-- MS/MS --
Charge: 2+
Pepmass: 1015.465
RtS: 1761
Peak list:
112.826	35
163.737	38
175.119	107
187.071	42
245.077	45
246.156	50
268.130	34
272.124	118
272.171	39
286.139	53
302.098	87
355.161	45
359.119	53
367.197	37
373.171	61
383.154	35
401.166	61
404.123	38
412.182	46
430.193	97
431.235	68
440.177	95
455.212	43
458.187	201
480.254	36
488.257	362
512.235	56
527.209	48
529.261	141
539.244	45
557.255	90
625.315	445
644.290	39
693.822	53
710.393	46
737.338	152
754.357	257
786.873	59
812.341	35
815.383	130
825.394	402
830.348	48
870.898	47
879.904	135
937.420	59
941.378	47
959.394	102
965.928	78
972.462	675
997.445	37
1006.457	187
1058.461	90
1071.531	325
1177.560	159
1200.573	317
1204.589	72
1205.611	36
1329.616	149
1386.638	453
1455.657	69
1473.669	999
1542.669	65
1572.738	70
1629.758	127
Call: VGDEGVSGEEVFAEHGGQAR (prob. 99%)
Intensity explained: 90%; Precursor neutral mass: 2028.915 Da
Fragment matches: y1 at 175.119, int. EG at 187.071, int. DE at 245.077, y2 at 246.156, int. EGV-H2O at 268.130, b3 at 272.124, int. EGV at 286.139, int. GDE at 302.098, int. GDEG at 359.119, a4 at 373.171, b4-H2O at 383.154, b4 at 401.166, a5 at 430.193, y4 at 431.235, b5-H2O at 440.177, b5 at 458.187, y5 at 488.257, a6 at 529.261, b6-H2O at 539.244, b6 at 557.255, y6 at 625.315, b7 at 644.290, y13++ at 693.822, y14++ at 737.338, y7 at 754.357, y15++ at 786.873, b9-H2O at 812.341, y16++ at 815.383, y8 at 825.394, b9 at 830.348, y17-H2O++ at 870.898, y17++ at 879.904, y18++ at 937.420, b10-H2O at 941.378, b10 at 959.394, y19++ at 965.928, y9 at 972.462, precursor-H2O++ at 1006.457, b11 at 1058.461, y10 at 1071.531, y11 at 1200.573, y12 at 1329.616, y13 at 1386.638, y14-H2O at 1455.657, y14 at 1473.669, b15 at 1542.669, y15 at 1572.738, y16 at 1629.758

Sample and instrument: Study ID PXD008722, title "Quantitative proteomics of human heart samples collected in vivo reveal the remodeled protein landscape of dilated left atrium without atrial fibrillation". The specimen is from Homo sapiens. Sample conditions: material: right atrium biopsy; clinical group: mitral valve regurgitation; fraction: 10. For digestion, trypsin was used. Acquired on Q Exactive with HCD.